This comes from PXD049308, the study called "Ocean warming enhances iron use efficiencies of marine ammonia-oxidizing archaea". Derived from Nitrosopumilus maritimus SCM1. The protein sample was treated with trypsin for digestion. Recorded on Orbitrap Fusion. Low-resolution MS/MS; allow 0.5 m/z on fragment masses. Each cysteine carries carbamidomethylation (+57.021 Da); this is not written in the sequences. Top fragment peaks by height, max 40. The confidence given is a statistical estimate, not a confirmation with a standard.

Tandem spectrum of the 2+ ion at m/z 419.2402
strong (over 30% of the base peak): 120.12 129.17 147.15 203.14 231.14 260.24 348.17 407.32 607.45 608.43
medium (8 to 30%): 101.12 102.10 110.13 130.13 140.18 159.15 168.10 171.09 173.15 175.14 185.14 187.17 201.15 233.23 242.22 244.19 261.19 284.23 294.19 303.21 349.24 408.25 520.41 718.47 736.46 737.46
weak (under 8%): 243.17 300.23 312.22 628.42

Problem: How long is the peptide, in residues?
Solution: 7 amino acid residues.

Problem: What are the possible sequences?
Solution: TESLFLK
Conf.: 99%

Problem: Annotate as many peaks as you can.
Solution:
- 147.15: y1 +K
- 260.24: y2 +L
- 407.32: y3 +F
- 520.41: y4 +L
- 607.45: y5 +S
- 736.46: y6 +E
- 231.14: b2 +TE
- 129.17: y1-H2O
- 242.22: y2-H2O
- 718.47: y6-H2O
- 300.23: b3-H2O
- 203.14: a2
- 120.12: imm. F
- 408.25: y3+i
- 608.43: y5+i
- 737.46: y6+i

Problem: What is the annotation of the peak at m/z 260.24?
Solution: m/z 260.24: y2, the last 2 residues (LK), charge 1+.